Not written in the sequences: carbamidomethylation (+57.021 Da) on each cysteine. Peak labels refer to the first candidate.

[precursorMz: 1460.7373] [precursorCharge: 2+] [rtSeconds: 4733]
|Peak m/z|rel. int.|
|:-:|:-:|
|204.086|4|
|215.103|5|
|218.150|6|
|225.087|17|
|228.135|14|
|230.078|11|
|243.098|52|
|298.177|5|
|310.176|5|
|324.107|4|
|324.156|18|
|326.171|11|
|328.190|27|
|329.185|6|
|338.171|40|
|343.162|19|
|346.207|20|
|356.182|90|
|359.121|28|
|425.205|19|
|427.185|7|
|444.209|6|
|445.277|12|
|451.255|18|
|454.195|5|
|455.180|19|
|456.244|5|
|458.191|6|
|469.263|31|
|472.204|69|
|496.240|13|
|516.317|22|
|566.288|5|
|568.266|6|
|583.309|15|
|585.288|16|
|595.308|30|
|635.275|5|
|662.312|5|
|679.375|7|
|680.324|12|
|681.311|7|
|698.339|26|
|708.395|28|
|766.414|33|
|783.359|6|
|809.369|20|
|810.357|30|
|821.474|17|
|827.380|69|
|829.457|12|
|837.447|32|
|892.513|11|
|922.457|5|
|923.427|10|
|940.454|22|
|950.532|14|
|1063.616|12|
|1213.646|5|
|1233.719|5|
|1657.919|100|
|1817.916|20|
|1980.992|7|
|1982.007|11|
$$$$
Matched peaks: a2 = 215.10; y2 = 218.15; b2-H2O = 225.09; int(LN) = 228.14; int(ND) = 230.08; b2 = 243.10; int(PPE) = 324.16; a3 = 328.19; y3-NH3 = 329.19; b3-H2O = 338.17; int(LND) = 343.16; y3 = 346.21; b3 = 356.18; int(NDE) = 359.12; int(PPET) = 425.21; y4 = 445.28; b4-H2O = 451.26; int(ILND) = 456.24; b4 = 469.26; int(LNDE) = 472.20; int(PPETA) = 496.24; y5 = 516.32; b5-NH3 = 566.29; b5 = 583.31; int(PPETAV) = 595.31; y6 = 679.38; b6-H2O = 680.32; b6-NH3 = 681.31; b6 = 698.34; y7 = 766.41; b7-H2O = 809.37; b7-NH3 = 810.36; b7 = 827.38; y16++ = 829.46; y8 = 837.45; b8-H2O = 922.46; b8-NH3 = 923.43; b8 = 940.45; y9 = 950.53; y10 = 1063.62; y12 = 1233.72; y16 = 1657.92; y18 = 1980.99; y18 13C = 1982.01
Best match: (+42.01)-EAILNDEIYCPPETAVLLASYAVQAK
Assignment confidence: probable, 90%
Chemical formula: C131H206N30O43S
Theoretical neutral mass: 2919.4576 Da
Precursor mass error: +0.8 ppm
Share of listed intensity explained: 84%
Cleavages seen: 18 of 25
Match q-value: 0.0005
Species: Homo sapiens
Neutral mass: 2919.460 Da

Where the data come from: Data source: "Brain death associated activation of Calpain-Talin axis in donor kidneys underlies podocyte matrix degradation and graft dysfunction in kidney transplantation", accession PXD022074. The sample originates from Homo sapiens. The study asks whether proteolytic degradation of podocyte cytoskeletal proteins in kidneys donated after brain death relates to post-transplant graft dysfunction. Pooled donor kidney biopsies from suboptimal and good outcome groups were separated by SDS-PAGE, and gel lanes were cut into slices for protein topography and migration analysis (PROTOMAP). Each pool was run in two aliquot lanes. Conditions of this sample: run type: fraction series; material: kidney cortex biopsy, pooled; fraction: gel slice 10. Proteins were proteolysed with trypsin. Measured on Q Exactive HF.